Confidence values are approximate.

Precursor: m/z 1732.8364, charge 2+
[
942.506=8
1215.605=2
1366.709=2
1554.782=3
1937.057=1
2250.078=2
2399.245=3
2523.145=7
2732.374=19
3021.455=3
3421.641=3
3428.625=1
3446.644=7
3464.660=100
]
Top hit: AGSVESSDGFEWFELLRPLEGTDQYLVYTR
Match probability: 0.60
Not ruled out: none
Precursor neutral mass: 3463.658 Da
Fragment ions: {"3464.660": "p", "2732.374": "y22", "942.506": "y7", "2399.245": "y19", "1554.782": "y13", "3021.455": "y25", "1215.605": "y10", "2250.078": "b20", "1937.057": "y16"}

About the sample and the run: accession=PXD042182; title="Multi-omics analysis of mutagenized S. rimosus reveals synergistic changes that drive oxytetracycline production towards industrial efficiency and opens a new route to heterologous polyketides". The sample was sourced from Streptomyces rimosus subsp. rimosus. Conditions of this sample: material: cells. Enzyme: trypsin. For these measurements the instrument was Q Exactive HF. Fragments with a clear isotope pattern were recalculated as singly charged ions.